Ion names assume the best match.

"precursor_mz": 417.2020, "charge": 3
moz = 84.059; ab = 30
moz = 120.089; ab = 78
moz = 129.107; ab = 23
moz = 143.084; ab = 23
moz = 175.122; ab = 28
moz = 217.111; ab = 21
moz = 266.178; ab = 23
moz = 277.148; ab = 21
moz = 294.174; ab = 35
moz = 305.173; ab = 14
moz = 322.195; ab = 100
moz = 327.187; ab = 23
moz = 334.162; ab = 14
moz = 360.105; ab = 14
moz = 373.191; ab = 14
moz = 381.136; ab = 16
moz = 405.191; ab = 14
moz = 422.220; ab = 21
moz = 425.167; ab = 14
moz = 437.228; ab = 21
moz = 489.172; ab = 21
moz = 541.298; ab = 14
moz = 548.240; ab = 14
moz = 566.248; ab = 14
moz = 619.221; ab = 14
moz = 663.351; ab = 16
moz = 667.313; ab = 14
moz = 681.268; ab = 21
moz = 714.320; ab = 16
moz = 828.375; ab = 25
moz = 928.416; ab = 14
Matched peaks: y2 = 322.20, b2 = 294.17, y1 = 175.12, y6 = 828.38, a2 = 266.18, b2-NH3 = 277.15, y3 = 437.23, y2-NH3 = 305.17, b5-NH3^2+ = 334.16, b5-NH3 = 667.31, b7 = 928.42
Possible sequences:
* RHQFDEDFR [high]
Mods: none; Theoretical neutral mass: 1248.5636 Da; Precursor error: +16.4 ppm; Bonds covered: 5 of 8; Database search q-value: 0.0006; Measured neutral mass: 1248.584 Da

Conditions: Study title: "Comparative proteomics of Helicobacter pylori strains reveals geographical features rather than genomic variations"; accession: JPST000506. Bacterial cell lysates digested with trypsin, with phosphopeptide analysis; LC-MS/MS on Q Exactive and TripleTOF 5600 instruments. Recorded for this sample: organism: Helicobacter pylori. The protease used was trypsin.